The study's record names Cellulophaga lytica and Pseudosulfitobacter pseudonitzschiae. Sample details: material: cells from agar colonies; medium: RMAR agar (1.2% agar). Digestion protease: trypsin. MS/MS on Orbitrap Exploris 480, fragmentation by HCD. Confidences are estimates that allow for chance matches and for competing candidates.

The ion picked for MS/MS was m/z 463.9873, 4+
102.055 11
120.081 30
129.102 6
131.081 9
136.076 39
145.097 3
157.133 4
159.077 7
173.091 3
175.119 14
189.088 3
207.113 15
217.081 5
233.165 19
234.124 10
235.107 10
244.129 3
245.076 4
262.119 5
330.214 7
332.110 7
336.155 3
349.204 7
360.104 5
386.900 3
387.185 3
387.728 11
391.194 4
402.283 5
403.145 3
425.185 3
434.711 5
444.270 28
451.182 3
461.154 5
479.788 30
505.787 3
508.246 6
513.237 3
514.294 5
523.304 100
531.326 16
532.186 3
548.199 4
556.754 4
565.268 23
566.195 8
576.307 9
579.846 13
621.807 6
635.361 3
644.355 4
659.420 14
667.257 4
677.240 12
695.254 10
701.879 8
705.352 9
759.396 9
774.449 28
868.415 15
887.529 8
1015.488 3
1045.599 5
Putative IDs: {"YATDDEISAIDKEVKR": 0.99}
PTMs: none
Elemental formula: C79H129N21O30
Calculated mass: 1851.9214 Da
Matched intensity: 73%
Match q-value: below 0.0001
Species: Cellulophaga lytica
Measured neutral mass: 1851.920 Da
Matched peaks:
- 102.06: imm(E)
- 131.08: int. SA-CO
- 136.08: imm(Y)
- 145.10: int. AT-CO
- 159.08: int. SA
- 173.09: int. AT
- 175.12: y1
- 189.09: int. TD-CO
- 207.11: a2
- 217.08: int. TD
- 235.11: b2
- 244.13: int. DK
- 245.08: int. DE
- 330.21: y5^2+
- 332.11: int. TDD
- 336.16: b3
- 349.20: y9^3+
- 360.10: int. DDE
- 386.90: y10^3+
- 387.19: int. SAID
- 387.73: y6^2+
- 402.28: y3
- 403.15: int. ATDD
- 444.27: y7^2+
- 451.18: b4
- 461.15: int. TDDE
- 479.79: y8^2+
- 514.29: y4-NH3
- 523.30: y9^2+
- 531.33: y4
- 548.20: b5-H2O
- 579.85: y10^2+
- 635.36: y11-H2O^2+
- 659.42: y5
- 667.26: a6
- 677.24: b6-H2O
- 695.25: b6
- 701.88: y12^2+
- 759.40: y13^2+
- 774.45: y6
- 887.53: y7
- 1045.60: y9